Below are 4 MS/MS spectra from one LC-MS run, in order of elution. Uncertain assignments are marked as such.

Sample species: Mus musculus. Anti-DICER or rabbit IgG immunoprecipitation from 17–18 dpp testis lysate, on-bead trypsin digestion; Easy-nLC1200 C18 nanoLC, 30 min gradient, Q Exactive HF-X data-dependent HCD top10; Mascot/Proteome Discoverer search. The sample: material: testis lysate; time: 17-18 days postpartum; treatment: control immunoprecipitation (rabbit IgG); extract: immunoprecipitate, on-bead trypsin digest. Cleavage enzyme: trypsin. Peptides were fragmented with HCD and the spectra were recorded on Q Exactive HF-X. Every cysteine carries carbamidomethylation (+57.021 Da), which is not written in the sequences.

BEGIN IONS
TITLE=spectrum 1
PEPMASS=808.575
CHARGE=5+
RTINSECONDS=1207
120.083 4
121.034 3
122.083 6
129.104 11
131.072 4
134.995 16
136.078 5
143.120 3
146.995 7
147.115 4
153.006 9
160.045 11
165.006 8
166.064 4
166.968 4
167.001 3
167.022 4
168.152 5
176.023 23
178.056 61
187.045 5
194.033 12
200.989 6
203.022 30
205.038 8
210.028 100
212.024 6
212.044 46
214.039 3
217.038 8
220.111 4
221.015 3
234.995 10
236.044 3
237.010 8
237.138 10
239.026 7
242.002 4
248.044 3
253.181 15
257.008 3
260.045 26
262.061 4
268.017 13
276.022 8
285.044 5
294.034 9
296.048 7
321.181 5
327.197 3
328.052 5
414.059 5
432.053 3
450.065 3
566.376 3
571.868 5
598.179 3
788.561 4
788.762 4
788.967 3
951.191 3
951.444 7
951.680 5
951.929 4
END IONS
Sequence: unassigned

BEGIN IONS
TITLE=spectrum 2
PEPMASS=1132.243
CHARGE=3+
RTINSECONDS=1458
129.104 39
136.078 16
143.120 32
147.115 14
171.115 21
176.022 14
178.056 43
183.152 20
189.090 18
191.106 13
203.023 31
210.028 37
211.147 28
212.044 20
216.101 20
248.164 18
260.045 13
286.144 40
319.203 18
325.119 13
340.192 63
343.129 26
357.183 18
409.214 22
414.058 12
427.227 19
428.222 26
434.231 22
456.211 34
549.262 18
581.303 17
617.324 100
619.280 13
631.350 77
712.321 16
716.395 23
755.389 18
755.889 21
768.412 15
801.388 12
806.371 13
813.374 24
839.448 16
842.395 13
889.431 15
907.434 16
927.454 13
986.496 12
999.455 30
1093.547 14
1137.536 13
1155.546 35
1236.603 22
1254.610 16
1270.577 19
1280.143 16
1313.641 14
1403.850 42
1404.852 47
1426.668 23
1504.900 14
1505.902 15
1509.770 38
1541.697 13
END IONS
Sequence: unidentified

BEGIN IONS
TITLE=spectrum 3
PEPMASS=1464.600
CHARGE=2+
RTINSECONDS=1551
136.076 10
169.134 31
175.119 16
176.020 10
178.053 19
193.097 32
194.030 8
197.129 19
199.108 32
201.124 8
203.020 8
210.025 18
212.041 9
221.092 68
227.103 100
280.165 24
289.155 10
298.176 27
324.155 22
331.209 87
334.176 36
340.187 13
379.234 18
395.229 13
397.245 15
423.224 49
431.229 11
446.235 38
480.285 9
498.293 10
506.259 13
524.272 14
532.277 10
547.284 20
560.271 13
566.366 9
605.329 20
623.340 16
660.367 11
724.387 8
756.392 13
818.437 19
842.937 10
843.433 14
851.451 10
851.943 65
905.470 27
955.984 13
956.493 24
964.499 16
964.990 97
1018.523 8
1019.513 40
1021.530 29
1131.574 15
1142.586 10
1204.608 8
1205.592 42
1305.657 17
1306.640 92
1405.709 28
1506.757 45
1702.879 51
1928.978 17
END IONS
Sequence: no reliable match

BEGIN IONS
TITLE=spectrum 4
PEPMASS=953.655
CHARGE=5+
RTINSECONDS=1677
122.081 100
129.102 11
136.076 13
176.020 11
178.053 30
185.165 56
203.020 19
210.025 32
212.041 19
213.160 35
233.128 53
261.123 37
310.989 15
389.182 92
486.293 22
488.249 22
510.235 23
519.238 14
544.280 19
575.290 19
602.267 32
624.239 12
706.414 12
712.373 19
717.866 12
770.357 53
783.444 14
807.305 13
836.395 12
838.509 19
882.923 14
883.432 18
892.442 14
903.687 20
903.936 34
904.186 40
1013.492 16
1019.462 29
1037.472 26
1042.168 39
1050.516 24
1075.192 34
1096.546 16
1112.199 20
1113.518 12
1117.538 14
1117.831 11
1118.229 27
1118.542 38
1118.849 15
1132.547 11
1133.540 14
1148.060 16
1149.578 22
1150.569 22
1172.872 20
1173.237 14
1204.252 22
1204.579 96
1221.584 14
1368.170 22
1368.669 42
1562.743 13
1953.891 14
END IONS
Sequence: unidentified